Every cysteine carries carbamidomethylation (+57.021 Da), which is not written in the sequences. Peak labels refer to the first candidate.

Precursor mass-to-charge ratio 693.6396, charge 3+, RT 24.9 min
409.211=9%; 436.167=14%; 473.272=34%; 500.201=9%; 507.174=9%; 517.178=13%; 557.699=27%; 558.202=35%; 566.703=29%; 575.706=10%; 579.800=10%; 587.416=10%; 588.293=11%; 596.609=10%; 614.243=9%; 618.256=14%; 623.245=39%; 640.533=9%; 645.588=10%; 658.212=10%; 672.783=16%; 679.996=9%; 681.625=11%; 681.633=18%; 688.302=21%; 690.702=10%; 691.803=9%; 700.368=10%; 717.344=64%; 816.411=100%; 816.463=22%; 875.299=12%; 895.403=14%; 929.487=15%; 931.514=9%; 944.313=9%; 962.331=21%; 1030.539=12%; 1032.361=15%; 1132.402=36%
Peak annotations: {"473.272": "y4", "566.703": "b9-18^2+", "575.706": "b9^2+", "588.293": "y5", "623.245": "b10-18^2+", "672.783": "b11-18^2+", "717.344": "y6", "816.411": "y7", "875.299": "b6", "929.487": "y8", "944.313": "b7-18", "962.331": "b7", "1030.539": "y9", "1132.402": "b9-18"}
Sequences that fit:
1. KLY(ph)DDCSSTIVEDPQTK: 0.99
Modified residues: phosphorylation on Y3
Calculated mass: 2077.8915 Da
Bonds covered: 8 of 16
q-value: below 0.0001
Protein: Estrogen-related receptor gamma (ESRRG, P62508)
Measured neutral mass: 2077.897 Da
Stretches of unproven order: K1-C6, P14-K17

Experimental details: The sample was prepared from Homo sapiens. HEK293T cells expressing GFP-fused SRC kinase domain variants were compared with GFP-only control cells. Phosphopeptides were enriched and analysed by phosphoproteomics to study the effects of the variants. The sample: strain: HEK293T; material: cell lysate; extract: TiO2 phosphopeptide enrichment. The protease used was trypsin.